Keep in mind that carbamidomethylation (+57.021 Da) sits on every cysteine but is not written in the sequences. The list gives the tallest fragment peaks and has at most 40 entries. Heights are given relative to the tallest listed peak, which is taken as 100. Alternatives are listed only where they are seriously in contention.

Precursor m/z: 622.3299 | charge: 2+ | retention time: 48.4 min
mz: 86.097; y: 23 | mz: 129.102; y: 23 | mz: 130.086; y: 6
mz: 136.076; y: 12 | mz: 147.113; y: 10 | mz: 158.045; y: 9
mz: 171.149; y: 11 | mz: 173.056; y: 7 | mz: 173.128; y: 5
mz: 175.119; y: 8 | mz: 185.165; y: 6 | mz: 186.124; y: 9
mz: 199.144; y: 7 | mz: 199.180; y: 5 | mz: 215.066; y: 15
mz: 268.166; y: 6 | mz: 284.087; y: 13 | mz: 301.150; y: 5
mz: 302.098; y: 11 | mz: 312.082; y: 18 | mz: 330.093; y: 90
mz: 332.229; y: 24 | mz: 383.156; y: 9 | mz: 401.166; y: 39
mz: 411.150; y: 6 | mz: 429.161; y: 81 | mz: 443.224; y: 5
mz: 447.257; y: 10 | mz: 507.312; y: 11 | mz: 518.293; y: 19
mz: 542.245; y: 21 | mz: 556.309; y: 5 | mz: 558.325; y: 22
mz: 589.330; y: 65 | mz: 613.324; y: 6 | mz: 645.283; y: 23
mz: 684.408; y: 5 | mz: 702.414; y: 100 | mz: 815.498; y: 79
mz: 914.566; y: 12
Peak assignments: 147.113 y1 +K, 332.229 y3 +GK, 447.257 y4 +D, 518.293 y5 +A, 589.330 y6 +A, 702.414 y7 +I, 815.498 y8 +I, 914.566 y9 +V, 158.045 b1 +(fo)-E, 215.066 b2 +G, 330.093 b3 +D, 429.161 b4 +V, 542.245 b5 +I, 129.102 y1-18, 130.086 y1-17, 684.408 y7-18, 312.082 b3-18, 411.150 b4-18, 302.098 a3, 401.166 a4, 613.324 precursor-18(2+), 173.056 GD internal, 186.124 GK internal, 301.150 DGK internal, 86.097 imm. L/I
Best match: (fo)-EGDVIIAADGKK - probable
PTMs: formylation on the N-terminus
Elemental formula: C53H90N14O20
Intensity explained: 82%
Species: Segatella baroniae
Residues whose order the peaks leave open: G10-K11

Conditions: The sample derives from Segatella baroniae B14. Experimental condition: strain: B14; material: cells; medium: M2-B. Cleaved with trypsin. Setup: Q Exactive HF, HCD.